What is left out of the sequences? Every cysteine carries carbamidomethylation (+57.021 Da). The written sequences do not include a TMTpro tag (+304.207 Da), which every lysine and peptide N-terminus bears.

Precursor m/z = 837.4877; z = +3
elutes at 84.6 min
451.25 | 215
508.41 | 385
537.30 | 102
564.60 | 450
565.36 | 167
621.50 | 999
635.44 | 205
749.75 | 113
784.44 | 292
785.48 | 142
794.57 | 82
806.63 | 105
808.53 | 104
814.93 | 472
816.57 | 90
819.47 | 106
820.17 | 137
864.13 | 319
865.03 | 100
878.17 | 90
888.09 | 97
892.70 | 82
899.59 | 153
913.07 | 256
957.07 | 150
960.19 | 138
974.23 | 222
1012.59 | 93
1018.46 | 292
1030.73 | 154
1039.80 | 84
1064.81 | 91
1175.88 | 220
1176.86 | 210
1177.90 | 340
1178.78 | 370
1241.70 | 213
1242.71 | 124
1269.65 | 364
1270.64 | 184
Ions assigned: b5++ at 621.50; b4++ or y2+ at 564.60; b3++ at 508.41; y8+ at 1269.65; b9++ at 864.13; y4+ at 784.44; b11++ at 974.23; y1+ at 451.25; b5+ at 1241.70; y8++ at 635.44; y8+ isotope at 1270.64; b12++ at 1030.73; y5+ at 899.59; y4+ isotope at 785.48; b5+ isotope at 1242.71; b8++ at 806.63; y6+ at 1012.59; b10++ at 892.70
Candidate: YKDILPCLDGYLK
Assignment confidence: confident, 99%
Modified residues: only the fixed ones | Theoretical neutral mass: 2509.4436 Da | Share of listed intensity explained: 55% | Cleavages seen: 8 of 12 | From protein: DNA-dependent protein kinase catalytic subunit (PRKDC, P78527)

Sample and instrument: The sample material stems from Homo sapiens. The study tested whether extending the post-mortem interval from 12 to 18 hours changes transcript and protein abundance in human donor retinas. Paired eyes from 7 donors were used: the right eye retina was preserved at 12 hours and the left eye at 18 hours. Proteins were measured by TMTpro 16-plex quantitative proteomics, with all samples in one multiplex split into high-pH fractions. Conditions of this sample: material: retina (macular punch inferior to fovea); mixed in multiplex: post-mortem interval 12 h and 18 h, 7 donors; fraction: high pH fraction 35% acetonitrile. Protease: trypsin. Mass spectrometer Orbitrap Eclipse, fragmentation CID. Fragment tolerance: 0.5 m/z.